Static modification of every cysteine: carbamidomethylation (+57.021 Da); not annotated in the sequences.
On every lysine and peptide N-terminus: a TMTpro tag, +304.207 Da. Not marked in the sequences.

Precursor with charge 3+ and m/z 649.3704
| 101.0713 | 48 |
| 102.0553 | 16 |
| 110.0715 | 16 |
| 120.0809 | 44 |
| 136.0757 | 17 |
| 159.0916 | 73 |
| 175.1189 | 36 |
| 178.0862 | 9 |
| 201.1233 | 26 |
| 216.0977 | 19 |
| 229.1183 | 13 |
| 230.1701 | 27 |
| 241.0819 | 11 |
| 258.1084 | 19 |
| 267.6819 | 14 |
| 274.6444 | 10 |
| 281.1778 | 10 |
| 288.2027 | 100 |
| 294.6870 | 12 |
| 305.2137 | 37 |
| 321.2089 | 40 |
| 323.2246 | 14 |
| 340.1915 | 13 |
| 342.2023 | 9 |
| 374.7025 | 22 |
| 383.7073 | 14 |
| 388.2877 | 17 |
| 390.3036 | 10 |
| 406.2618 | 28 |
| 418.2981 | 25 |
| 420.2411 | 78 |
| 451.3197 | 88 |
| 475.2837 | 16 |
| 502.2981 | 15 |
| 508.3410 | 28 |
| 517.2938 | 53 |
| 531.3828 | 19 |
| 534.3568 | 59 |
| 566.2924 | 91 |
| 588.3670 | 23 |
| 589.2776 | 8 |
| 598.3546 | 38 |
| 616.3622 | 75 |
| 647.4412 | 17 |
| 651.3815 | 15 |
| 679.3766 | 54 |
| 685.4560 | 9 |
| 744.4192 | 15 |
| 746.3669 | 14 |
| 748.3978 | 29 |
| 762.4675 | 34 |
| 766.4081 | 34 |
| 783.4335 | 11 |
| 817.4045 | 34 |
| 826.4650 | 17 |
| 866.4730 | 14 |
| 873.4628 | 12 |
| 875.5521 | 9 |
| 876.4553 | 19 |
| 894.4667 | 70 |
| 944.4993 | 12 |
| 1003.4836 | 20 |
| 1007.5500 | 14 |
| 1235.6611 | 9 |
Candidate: TCLSQLLDIM[+15.9949]K
P(correct): 99%
Precursor error: +1.0 ppm; Intensity explained: 41%
Peak labels: y1 at 451.3197; y2 at 598.3546; y4 at 826.4650; b1 at 406.2618; b2 at 566.2924; b3 at 679.3766; b4 at 766.4081; b5 at 894.4667; b6 at 1007.5500; b8 at 1235.6611; y2-CH4SO at 534.3568; y3-CH4SO at 647.4412; y4-CH4SO at 762.4675; y5-CH4SO at 875.5521; b4-H2O at 748.3978; b5-H2O at 876.4553; a3 at 651.3815; a5 at 866.4730; internal LLD at 342.2023; imm(Q) at 101.0713; tag ion at 305.2137

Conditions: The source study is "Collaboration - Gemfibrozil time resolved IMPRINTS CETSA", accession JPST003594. Organism of origin: Homo sapiens. Protease for the digest: trypsin. Instrument = Q Exactive; fragmentation = HCD.